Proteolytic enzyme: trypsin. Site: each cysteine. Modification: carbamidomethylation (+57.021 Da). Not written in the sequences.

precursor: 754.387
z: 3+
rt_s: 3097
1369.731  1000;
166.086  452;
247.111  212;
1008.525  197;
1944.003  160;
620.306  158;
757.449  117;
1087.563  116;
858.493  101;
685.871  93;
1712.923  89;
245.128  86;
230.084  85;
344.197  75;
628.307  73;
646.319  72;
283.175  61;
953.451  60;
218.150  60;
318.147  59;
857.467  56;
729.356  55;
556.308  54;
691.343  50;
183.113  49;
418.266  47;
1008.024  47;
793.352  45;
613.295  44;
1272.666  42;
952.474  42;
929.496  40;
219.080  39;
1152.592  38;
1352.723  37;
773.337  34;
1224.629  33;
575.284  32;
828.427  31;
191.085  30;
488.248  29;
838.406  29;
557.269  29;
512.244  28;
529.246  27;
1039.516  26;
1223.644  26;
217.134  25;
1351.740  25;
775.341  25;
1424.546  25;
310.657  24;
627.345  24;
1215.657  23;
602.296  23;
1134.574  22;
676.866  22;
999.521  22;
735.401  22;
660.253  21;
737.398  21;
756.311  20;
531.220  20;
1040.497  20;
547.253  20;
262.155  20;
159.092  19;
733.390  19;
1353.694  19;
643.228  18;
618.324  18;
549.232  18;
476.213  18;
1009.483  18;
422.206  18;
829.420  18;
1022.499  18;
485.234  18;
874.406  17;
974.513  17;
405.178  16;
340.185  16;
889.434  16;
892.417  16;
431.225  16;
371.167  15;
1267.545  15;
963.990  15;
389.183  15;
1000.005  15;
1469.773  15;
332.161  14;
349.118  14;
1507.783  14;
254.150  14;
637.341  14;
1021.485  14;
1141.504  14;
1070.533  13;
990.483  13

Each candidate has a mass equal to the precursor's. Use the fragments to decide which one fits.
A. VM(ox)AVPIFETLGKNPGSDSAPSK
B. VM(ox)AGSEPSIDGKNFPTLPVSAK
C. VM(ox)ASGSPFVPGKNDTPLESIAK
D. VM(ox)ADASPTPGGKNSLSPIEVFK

Best fit: C
b and y ions that find a matching peak: 6 for A, 7 for B, 18 for C and 4 for D.

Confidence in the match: firm
Assigned peaks:
b2-CH4SO 183.113
int M(ox)A-CO 191.085
int PF-CO 217.134
y2 218.150
int M(ox)A 219.080
int PF 245.128
b2 247.111
b3-CH4SO 254.150
int PGK 283.175
b3 318.147
int SPF 332.161
int PLE 340.185
int PFV 344.197
int GSPF 389.183
b4 405.178
y4 418.266
b6-CH4SO 485.234
int PGKND 512.244
b6-H2O 531.220
b6 549.232
int PGKNDT 613.295
b8-CH4SO 729.356
y7 757.449
b8-H2O 775.341
b8 793.352
b9-CH4SO 828.427
y8 858.493
b9-H2O 874.406
b9 892.417
y19-NH3^2 963.990
y20-NH3^2 999.521
y20^2 1008.024
b20^2 1022.499
y10-NH3 1070.533
y10 1087.563
y11 1215.657
b13-CH4SO 1224.629
y12 1272.666
y13 1369.731
y16 1712.923
y19 1944.003